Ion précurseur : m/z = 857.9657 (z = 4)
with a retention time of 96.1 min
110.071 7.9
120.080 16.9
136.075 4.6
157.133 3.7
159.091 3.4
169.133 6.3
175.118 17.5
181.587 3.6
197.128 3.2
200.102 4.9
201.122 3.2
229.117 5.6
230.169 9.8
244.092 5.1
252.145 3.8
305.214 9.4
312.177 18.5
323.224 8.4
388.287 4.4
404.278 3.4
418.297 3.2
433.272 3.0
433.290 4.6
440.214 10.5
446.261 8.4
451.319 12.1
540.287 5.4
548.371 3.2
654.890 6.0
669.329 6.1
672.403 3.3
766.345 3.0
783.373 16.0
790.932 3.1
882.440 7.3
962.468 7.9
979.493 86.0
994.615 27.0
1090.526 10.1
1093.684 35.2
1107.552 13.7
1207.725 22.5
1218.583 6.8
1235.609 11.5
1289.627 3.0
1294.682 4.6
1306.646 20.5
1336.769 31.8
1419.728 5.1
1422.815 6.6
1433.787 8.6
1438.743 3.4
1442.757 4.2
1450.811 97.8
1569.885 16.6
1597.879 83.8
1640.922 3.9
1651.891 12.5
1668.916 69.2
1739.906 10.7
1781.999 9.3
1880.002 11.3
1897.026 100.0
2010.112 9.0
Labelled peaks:
175.118  y1
312.177  y2
540.287  y4
669.329  y5
783.373  y6
882.440  y7
979.493  y8
1107.552  y9
1235.609  y10
1306.646  y11
1419.728  y12
433.272  b1
433.290  b2++
994.615  b3
1093.684  b4
1207.725  b5
1336.769  b6
1450.811  b7
1597.879  b8
1668.916  b9
1781.999  b10
1897.026  b11
2010.112  b12
766.345  y6-NH3
962.468  y8-NH3
1090.526  y9-NH3
1218.583  y10-NH3
1289.627  y11-NH3
1433.787  b7-NH3
790.932  b8-NH3++
1651.891  b9-NH3
1880.002  b11-NH3
1422.815  a7
1569.885  a8
1640.922  a9
169.133  PV-CO internal
197.128  PV internal
200.102  AQ internal
201.122  EV-CO internal
229.117  EV internal
244.092  NE internal
440.214  PVNE internal
110.071  immonium H
120.080  immonium F
305.214  cleaved tag
Candidate peptides:
1) (+304.21)-QK(+304.21)EVNENFAIDLIAQQPVNEVEHR, probability 99%
Mods: a TMTpro tag on the N-terminus and a TMTpro tag on K2 | Elemental formula: C138[13C]14H244N38[15N]4O47 | Precursor neutral mass: 3427.834 Da

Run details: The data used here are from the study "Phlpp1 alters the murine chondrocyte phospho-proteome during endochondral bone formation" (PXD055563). This sample is of Mus musculus origin. Sample conditions: material: chondrocytes; extract: total protein (unenriched); fraction: 01. Protein cleavage by trypsin. Measurements were performed with Orbitrap Fusion Lumos as the instrument.